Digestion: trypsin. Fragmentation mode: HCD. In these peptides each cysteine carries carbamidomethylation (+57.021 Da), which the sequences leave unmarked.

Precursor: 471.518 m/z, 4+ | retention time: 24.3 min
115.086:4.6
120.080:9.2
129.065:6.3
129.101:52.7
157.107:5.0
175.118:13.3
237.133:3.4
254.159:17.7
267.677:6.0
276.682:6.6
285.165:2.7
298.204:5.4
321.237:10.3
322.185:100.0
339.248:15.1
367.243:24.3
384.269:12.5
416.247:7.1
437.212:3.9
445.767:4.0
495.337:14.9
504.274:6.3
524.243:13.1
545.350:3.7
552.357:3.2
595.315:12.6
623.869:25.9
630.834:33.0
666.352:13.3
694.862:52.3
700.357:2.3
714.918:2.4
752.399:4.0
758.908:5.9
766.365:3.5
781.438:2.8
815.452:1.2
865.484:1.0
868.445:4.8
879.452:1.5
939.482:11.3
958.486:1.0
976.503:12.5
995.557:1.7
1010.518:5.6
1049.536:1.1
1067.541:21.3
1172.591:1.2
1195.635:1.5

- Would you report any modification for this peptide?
  No, none to report.

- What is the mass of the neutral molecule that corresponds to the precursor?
  Applying (m/z − 1.00728) × 4 yields 1882.043 Da.

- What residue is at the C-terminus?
  It is arginine (R).

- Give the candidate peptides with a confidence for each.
  RPIKGAAGRPLELSDFR
Est. probability: 99%

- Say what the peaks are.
  175.118	y1
322.185	y2
437.212	y3
524.243	y4
766.365	y6
879.452	y7
976.503	y8
595.315	y10^2
630.834	y11^2
666.352	y12^2
694.862	y13^2
758.908	y14^2
815.452	y15^2
254.159	b2
367.243	b3
495.337	b4
552.357	b5
276.682	b5^2
623.869	b12^2
416.247	b12^3
781.438	b15^2
157.107	y1-H2O
958.486	y8-H2O
1172.591	y10-NH3
237.133	b2-NH3
267.677	b5-H2O^2
445.767	b9-NH3^2
714.918	b14-H2O^2
339.248	a3
129.065	internal-GA
285.165	internal-AGR
120.080	Imm-F

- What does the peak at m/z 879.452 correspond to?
  The m/z 879.452 peak is y7, meaning the last 7 residues (LELSDFR), charge 1+.

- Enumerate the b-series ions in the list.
  b2, b3, b4, b5, b12 and b15.

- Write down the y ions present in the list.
  y1, y2, y3, y4, y6, y7, y8, y10, y11, y12, y13, y14 and y15.

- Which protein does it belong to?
  Lamina-associated polypeptide 2, isoforms beta/gamma (TMPO, P42167), residues 365 to 381.